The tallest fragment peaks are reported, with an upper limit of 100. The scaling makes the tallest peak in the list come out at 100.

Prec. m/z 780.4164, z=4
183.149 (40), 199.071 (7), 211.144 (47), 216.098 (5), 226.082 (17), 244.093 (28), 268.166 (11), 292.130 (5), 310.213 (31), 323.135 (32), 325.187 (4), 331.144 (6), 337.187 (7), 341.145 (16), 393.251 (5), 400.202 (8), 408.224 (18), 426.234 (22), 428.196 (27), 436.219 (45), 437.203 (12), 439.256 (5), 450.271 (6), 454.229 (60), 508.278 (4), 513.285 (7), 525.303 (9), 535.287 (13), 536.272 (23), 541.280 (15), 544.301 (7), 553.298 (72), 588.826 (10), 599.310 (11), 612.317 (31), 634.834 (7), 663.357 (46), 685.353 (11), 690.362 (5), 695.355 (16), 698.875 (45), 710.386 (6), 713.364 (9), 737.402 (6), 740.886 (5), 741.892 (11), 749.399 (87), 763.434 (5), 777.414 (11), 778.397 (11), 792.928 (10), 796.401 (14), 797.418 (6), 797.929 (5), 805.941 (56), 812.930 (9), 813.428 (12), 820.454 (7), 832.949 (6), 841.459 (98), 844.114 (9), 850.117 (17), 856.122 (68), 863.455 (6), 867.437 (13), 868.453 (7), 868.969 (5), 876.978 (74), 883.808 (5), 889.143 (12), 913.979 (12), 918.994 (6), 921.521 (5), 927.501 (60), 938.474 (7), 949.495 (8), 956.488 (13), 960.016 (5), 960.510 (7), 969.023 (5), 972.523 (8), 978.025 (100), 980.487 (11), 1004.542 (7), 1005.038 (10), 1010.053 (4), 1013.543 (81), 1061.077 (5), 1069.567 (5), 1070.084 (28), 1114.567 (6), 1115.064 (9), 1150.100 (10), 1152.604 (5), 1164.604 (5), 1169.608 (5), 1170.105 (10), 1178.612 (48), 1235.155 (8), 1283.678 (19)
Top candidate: ENPLVPLGC[Carbamidomethyl]LATTAALTAGLYNFRTGNRK
ID confidence: almost certain, 99%
Monoisotopic mass: 3117.6393 Da
Error: -0.9 ppm
Measured neutral mass: 3117.636 Da
Interpreted peaks: internal PL-CO (183.149) | internal PL (211.144) | a2 (216.098) | b2-H2O (226.082) | b2 (244.093) | internal PLG (268.166) | internal PLV (310.213) | b3-H2O (323.135) | internal NPL (325.187) | internal LGC[Carbamidomethyl] (331.144) | b3 (341.145) | a4 (426.234) | internal PLGC[Carbamidomethyl] (428.196) | b4-H2O (436.219) | b4-NH3 (437.203) | b4 (454.229) | a5 (525.303) | b5-H2O (535.287) | b5-NH3 (536.272) | internal PLGC[Carbamidomethyl]L (541.280) | b5 (553.298) | internal PLGC[Carbamidomethyl]LA (612.317) | y11++ (663.357) | y12-NH3++ (690.362) | y12++ (698.875) | y13-NH3++ (740.886) | y13++ (749.399) | b7 (763.434) | y14++ (805.941) | b8 (820.454) | y15-NH3++ (832.949) | y15++ (841.459) | y24+++ (856.122) | y16++ (876.978) | y25+++ (889.143) | y17-NH3++ (918.994) | y17++ (927.501) | y18-H2O++ (969.023) | y18++ (978.025) | b9 (980.487) | y19-H2O++ (1004.542) | y19-NH3++ (1005.038) | y19++ (1013.543) | y20-H2O++ (1061.077) | y20++ (1070.084) | y21++ (1150.100) | b11 (1164.604) | y22-H2O++ (1169.608) | y22-NH3++ (1170.105) | y22++ (1178.612) | y23++ (1235.155) | y24++ (1283.678)

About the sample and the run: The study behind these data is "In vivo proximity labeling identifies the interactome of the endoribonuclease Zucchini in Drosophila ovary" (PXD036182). Taxon: Drosophila melanogaster. Ovaries lysed in SDS, acetone precipitated, urea denatured, reduced, alkylated, trypsin digested; biotinylated peptides enriched on streptavidin beads and eluted with acetonitrile/TFA; label-free LC-MS/MS on Orbitrap Eclipse. Conditions of this sample: material: ovary; genotype: transgenic Zucchini-TurboID; treatment: bait: Zucchini-TurboID; extract: streptavidin-enriched biotinylated peptides. Cleavage enzyme: trypsin. MS2 spectra: HCD, acquired on Orbitrap Eclipse.